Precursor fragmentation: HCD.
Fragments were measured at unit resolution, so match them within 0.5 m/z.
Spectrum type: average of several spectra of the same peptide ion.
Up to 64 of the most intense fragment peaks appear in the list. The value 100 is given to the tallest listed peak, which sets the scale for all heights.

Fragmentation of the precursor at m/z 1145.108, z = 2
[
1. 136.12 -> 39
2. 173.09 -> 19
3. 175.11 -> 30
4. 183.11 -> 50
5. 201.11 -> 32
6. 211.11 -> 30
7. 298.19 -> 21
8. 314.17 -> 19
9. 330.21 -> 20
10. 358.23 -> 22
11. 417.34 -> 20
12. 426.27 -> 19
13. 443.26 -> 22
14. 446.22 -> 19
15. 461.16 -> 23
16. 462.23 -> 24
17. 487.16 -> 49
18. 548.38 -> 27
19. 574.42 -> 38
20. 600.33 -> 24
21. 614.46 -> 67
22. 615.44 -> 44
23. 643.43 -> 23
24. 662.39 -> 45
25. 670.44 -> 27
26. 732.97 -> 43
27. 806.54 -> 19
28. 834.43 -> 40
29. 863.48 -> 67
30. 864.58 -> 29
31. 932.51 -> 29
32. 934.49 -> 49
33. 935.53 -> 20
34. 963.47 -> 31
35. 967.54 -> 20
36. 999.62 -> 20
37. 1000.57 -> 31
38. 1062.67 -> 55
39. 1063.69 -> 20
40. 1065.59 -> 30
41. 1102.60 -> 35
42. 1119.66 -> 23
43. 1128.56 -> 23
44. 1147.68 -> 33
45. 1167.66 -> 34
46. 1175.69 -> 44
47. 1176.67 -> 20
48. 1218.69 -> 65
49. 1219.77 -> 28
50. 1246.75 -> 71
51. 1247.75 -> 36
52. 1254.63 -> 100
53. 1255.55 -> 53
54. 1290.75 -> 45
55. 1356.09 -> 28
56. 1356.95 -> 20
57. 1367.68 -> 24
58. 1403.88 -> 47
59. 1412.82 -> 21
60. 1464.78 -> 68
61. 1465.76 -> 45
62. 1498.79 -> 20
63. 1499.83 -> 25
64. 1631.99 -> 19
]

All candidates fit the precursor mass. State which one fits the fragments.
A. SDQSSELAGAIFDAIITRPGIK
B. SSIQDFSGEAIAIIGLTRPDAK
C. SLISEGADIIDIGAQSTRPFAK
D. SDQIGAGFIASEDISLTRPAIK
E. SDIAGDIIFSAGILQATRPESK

Select C (SLISEGADIIDIGAQSTRPFAK). Matched b and y ions: 1 for A, 2 for B, 13 for C, 1 for D and 3 for E.

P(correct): 99%
Peak labels: {"173.09": "a2", "183.11": "b2-H2O", "201.11": "b2", "314.17": "b3", "462.23": "y4", "600.33": "y5-H2O", "806.54": "y7", "934.49": "y8", "935.53": "y8 M+1", "999.62": "b10", "1062.67": "y10", "1063.69": "y10 M+1", "1175.69": "y11", "1176.67": "y11 M+1", "1290.75": "y12", "1403.88": "y13", "1499.83": "y14-NH3", "1631.99": "y15"}